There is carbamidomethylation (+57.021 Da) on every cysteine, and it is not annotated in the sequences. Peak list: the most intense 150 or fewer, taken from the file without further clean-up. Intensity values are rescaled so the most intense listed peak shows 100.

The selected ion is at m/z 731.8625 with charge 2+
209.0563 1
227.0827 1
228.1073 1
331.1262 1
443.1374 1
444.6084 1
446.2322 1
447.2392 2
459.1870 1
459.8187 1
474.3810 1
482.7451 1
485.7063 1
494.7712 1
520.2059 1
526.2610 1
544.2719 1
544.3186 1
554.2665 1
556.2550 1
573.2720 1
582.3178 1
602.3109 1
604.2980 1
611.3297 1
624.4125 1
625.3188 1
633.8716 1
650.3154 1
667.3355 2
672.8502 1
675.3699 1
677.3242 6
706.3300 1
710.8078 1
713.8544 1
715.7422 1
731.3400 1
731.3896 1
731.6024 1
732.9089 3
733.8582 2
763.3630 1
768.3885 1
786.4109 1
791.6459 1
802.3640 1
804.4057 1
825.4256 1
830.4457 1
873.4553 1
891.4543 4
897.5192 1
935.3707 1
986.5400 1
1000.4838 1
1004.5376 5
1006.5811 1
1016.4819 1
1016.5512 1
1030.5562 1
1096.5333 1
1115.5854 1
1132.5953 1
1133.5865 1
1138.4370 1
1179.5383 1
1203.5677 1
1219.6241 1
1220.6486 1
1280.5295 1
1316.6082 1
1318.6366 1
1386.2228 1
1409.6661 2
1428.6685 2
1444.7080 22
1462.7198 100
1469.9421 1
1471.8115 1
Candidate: ENSQLK[hydroxyisobutyryl]TEYHK
Conf.: 40%
Other contenders: none in contention
Identified fragments:
331.1262 → b3
446.2322 → y6^2
447.2392 → y3
459.1870 → b4
667.3355 → y10^2
677.3242 → y5
768.3885 → b6-H2O
786.4109 → b6
873.4553 → y6-H2O
891.4543 → y6
986.5400 → y7-H2O
1004.5376 → y7
1016.4819 → b8
1115.5854 → y8-NH3
1132.5953 → y8
1179.5383 → b9
1219.6241 → y9
1316.6082 → b10
1462.7198 → precursor

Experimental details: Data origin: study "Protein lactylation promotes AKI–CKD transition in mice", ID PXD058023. The sample is from Mus musculus. Conditions of this sample: material: kidney. The peptides come from proteins digested with trypsin. Source instrument: timsTOF Pro. Note that fragments of known charge are reported as if singly charged.